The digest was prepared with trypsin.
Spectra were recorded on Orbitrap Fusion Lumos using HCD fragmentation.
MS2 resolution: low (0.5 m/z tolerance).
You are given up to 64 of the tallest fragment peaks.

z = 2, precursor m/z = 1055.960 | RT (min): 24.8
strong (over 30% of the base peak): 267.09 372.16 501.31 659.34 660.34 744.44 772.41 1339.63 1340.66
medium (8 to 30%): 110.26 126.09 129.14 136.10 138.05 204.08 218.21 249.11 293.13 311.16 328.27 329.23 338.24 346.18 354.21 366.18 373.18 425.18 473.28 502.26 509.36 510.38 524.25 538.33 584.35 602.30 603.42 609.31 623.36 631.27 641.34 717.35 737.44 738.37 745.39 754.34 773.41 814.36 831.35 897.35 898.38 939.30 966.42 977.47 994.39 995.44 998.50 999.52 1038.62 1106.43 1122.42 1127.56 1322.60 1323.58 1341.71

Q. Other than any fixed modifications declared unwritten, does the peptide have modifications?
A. Yes, namely carbamidomethylation on C12.

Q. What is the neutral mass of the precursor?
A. 2109.905 Da [(m/z − 1.00728) × 2].

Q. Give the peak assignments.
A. [(218.21, "y2 +AK"), (346.18, "y3 +Q"), (509.36, "y4 +Y"), (623.36, "y5 +N"), (737.44, "y6 +N"), (897.35, "y7 +C[Carbamidomethyl]"), (998.50, "y8 +T"), (1127.56, "y9 +E"), (1339.63, "y11 +PD"), (372.16, "b3 +YAH"), (501.31, "b4 +E"), (602.30, "b5 +T"), (659.34, "b6 +G"), (772.41, "b7 +I"), (129.14, "y1-H2O"), (328.27, "y3-H2O"), (329.23, "y3-NH3"), (1322.60, "y11-NH3"), (354.21, "b3-H2O"), (584.35, "b5-H2O"), (641.34, "b6-H2O"), (754.34, "b7-H2O"), (966.42, "b9-H2O"), (473.28, "a4"), (631.27, "a6"), (744.44, "a7"), (110.26, "H immonium"), (373.18, "b3 iso1"), (502.26, "b4 iso1"), (603.42, "b5 iso1"), (660.34, "b6 iso1"), (773.41, "b7 iso1"), (999.52, "y8 iso1"), (1323.58, "y11-NH3 iso1"), (1340.66, "y11 iso1")]

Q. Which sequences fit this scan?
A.
1. YAHETGIPDETC[Carbamidomethyl]NNYQAK (confidence 99%)

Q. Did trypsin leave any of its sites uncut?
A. No missed cleavages.